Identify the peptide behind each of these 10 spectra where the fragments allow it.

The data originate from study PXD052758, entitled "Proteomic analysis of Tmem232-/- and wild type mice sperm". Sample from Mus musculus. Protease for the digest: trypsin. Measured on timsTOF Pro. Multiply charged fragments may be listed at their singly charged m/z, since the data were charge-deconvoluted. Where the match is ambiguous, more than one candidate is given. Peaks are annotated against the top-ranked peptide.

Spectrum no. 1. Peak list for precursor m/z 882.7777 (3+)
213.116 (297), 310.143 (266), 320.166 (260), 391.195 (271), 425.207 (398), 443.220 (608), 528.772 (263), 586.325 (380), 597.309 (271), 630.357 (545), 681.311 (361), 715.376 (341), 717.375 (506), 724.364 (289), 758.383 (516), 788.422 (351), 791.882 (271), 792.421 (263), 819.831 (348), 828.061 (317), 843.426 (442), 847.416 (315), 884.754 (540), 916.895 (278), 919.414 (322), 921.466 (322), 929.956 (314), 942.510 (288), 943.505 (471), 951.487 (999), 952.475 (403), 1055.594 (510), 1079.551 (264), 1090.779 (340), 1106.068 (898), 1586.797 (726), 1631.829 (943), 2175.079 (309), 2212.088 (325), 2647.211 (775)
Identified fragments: 630.36 (y6), 681.31 (b6), 717.38 (y7), 788.42 (y8), 929.96 (b16 2+), 951.49 (y9), 1079.55 (y10)
Putative IDs:
- LQAHC[+57.0215]ALLFEVGDLQYASPATVSR [90%]
Mods: carbamidomethylation on C5 | Molecular formula: C117H184N32O36S | Measured neutral mass: 2645.311 Da

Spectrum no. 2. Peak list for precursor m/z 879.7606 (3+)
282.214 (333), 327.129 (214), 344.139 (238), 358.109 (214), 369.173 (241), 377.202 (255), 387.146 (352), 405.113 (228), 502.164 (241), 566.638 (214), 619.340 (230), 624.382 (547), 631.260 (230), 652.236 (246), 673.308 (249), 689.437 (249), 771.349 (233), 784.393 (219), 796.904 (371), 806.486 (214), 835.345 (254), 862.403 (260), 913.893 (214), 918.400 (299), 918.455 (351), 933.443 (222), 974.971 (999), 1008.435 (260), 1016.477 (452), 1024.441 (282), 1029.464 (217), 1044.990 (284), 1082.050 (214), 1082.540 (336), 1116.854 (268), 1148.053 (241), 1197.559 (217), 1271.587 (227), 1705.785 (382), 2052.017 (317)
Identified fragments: 344.14 (b3), 624.38 (y5), 784.39 (b7-H2O), 796.90 (y13 2+), 974.97 (y16 2+), 1016.48 (y17-H2O 2+), 1082.05 (y18 2+)
Putative IDs:
- VEDMLTLNETYTKEC[+57.0215]ADILNHK [60%]
Measured neutral mass: 2636.260 Da

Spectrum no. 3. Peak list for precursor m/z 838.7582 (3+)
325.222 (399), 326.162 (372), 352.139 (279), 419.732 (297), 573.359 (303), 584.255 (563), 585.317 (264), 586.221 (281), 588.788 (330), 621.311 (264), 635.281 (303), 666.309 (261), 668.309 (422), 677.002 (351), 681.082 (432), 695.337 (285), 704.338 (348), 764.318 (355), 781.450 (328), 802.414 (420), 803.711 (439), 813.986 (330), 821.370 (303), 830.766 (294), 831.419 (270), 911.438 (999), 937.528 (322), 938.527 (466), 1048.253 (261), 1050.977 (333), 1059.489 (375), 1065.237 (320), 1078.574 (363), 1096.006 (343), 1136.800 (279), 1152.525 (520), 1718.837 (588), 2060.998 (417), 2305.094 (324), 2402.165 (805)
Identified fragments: 326.16 (y5-NH3 2+), 419.73 (y7 2+), 584.26 (internal PLEED), 802.41 (y13 2+), 911.44 (b8), 937.53 (y8), 1096.01 (y18 2+), 1718.84 (y14)
Putative IDs:
- LPLEEDVDFINEYVGLHNELR [90%]
Mods: none | Molecular formula: C113H172N28O37 | Measured neutral mass: 2513.253 Da

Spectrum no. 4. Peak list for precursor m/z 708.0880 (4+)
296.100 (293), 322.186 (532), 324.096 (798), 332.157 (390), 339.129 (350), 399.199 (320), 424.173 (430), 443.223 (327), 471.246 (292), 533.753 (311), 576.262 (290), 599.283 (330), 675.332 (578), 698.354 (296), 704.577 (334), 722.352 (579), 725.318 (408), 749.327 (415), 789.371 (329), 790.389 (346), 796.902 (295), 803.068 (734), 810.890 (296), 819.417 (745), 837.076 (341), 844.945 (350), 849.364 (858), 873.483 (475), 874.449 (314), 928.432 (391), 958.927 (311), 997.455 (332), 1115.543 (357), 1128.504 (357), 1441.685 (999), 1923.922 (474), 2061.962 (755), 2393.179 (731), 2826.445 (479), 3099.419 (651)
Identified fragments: 322.19 (y2), 324.10 (b2), 790.39 (y7-CH4SO), 803.07 (y21 3+), 810.89 (y14-NH3 2+), 819.42 (y14 2+), 1128.50 (y9), 1441.69 (y12), 1923.92 (y17)
Putative IDs:
- YC[+57.0215]VPLC[+57.0215]IDGNPVLLSHHNVM[+15.9949]GDFR [90%]
Mods: carbamidomethylation on C2, carbamidomethylation on C6 and oxidation on M20 | Molecular formula: C123H189N35O36S3 | Measured neutral mass: 2828.323 Da

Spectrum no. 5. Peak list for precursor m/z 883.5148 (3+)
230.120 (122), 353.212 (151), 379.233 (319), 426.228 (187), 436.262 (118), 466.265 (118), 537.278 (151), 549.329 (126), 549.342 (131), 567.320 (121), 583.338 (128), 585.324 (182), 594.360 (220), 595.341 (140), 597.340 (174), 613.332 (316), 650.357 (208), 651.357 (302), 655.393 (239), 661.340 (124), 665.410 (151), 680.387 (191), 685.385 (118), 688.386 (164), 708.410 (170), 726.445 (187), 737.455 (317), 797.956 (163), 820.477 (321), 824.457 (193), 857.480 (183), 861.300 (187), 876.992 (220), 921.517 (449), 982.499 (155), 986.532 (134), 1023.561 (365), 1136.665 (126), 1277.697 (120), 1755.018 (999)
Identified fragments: 379.23 (internal PPAL), 537.28 (y4), 595.34 (b6-H2O), 650.36 (y5), 726.45 (b7), 820.48 (y7), 876.99 (y17 2+), 921.52 (y8), 1277.70 (y12)
Putative IDs:
- ALDVITIAVPPALPAALTTGIIYAQR [90%]
Mods: none | Molecular formula: C123H206N30O34 | Measured neutral mass: 2647.523 Da

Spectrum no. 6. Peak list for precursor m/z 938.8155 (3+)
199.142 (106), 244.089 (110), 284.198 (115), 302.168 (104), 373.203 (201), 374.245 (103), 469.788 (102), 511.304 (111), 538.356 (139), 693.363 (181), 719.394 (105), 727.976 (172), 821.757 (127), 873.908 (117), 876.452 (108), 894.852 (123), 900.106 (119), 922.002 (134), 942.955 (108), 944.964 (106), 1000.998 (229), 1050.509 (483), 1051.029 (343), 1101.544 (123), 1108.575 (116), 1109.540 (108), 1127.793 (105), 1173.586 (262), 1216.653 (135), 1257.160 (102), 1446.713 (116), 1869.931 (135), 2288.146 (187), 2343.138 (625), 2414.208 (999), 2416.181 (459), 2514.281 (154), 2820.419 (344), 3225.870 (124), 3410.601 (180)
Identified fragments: 284.20 (internal LVA), 302.17 (b3), 538.36 (y4), 1001.00 (y16 2+), 1050.51 (y17 2+), 1257.16 (y22 2+), 1869.93 (y15), 2343.14 (y20), 2414.21 (y21)
Putative IDs:
- STLVAGSVVMAFEEVC[+57.0215]PDRIDLIHR [90%]
Mods: carbamidomethylation on C16 | Molecular formula: C122H200N34O38S2 | Measured neutral mass: 2813.425 Da

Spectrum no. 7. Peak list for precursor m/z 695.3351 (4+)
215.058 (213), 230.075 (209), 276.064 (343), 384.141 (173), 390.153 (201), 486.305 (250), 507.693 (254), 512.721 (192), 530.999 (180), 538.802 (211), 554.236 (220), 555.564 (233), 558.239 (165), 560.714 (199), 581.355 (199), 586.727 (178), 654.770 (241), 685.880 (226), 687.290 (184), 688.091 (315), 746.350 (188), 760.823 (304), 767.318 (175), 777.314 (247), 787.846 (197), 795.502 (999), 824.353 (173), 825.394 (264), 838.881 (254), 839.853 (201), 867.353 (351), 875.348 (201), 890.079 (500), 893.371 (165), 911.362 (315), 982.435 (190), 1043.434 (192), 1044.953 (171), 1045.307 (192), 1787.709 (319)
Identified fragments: 795.50 (y7), 839.85 (b13 2+), 875.35 (b14 2+)
Putative IDs:
- LC[+57.0215]DLHKEC[+57.0215]DNYTEAAYTLLLHAK [60%]
Measured neutral mass: 2777.311 Da

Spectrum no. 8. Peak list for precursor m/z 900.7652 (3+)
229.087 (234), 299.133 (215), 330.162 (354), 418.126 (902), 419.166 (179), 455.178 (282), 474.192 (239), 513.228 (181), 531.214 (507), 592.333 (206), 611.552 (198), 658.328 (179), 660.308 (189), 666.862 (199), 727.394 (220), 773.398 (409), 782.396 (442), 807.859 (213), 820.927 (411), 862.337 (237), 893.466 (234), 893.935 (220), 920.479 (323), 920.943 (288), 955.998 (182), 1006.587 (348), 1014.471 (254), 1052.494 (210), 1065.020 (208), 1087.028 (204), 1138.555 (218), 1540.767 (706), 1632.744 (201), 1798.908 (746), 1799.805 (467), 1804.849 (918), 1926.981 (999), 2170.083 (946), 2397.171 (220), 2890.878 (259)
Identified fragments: 418.13 (b3), 531.21 (b4), 920.48 (y18 2+), 1006.59 (y9), 1540.77 (y15), 1926.98 (y19), 2170.08 (y21)
Putative IDs:
- [+42.0106]-MEDIDQSSLVSSSADSPPRPPPAFK [90%]
Mods: acetylation on the N-terminus | Molecular formula: C116H182N30O42S | Measured neutral mass: 2699.274 Da

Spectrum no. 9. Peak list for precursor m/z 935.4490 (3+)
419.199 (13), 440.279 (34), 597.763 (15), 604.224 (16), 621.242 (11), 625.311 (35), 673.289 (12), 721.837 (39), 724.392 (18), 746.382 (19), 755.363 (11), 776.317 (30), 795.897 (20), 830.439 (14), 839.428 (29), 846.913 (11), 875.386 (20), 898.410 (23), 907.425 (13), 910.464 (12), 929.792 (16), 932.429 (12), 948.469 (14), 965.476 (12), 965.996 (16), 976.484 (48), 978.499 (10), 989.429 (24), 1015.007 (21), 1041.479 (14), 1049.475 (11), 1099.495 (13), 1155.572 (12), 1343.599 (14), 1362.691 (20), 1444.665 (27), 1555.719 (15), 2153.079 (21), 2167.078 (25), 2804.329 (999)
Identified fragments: 621.24 (b5-H2O), 625.31 (y10 2+), 721.84 (b12 2+), 724.39 (y6), 776.32 (b6), 839.43 (y7), 875.39 (b7), 929.79 (p-NH3 3+), 965.48 (y16 2+), 976.48 (y8), 989.43 (b8), 1015.01 (y17 2+), 1343.60 (b11), 1362.69 (y11), 1555.72 (b13), 2804.33 (p)
Putative IDs:
- ISMFC[+57.0215]HVNPEQVIC[+57.0215]IHDVSSIYR [90%]
Mods: carbamidomethylation on C5 and carbamidomethylation on C14 | Molecular formula: C122H190N34O36S3 | Measured neutral mass: 2803.325 Da

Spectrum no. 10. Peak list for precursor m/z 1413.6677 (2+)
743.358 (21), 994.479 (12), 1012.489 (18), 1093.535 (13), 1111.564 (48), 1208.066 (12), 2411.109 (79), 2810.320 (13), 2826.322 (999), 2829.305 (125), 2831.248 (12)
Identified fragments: 743.36 (b8), 994.48 (b11-H2O), 1012.49 (b11), 1093.54 (b12-H2O), 1111.56 (b12), 2411.11 (y22), 2826.32 (p)
Putative IDs:
- AASSVPETPTAVPAASSSSWDTYYQPR [60%]
Measured neutral mass: 2825.321 Da